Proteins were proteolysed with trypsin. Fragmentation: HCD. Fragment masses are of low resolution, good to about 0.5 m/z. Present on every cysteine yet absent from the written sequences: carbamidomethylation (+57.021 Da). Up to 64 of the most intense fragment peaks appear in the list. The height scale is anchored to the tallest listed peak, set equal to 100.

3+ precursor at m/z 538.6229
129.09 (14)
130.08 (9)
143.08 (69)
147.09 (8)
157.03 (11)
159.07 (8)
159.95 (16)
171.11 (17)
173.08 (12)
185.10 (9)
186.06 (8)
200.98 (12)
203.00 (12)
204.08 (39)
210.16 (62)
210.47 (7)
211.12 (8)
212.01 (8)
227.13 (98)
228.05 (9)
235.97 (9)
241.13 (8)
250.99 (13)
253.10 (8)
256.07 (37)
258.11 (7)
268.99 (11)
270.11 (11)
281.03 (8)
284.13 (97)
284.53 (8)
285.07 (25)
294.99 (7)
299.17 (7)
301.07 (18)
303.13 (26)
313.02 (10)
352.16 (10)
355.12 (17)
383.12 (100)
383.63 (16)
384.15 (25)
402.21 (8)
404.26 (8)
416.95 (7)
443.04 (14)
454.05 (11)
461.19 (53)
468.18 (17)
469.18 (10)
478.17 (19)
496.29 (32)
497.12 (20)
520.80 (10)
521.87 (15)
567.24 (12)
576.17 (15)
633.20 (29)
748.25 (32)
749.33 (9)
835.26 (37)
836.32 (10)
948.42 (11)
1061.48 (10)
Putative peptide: AVPWVILSDGDGTVGK
Posterior probability: 0.99
Cleavages seen: 13 of 15
Order taken from the database: A1-V2, P3-W4
Annotated peaks: a2 (143.08); y5 (461.19); y2 (204.08); y9 (835.26); y8 (748.25); y7 (633.20); y3 (303.13); b2 (171.11); y6 (576.17); b4 (454.05); y10 (948.42); y11 (1061.48); y9+i (836.32); y8+i (749.33); y1 (147.09); W immonium (159.07); y4 (404.26)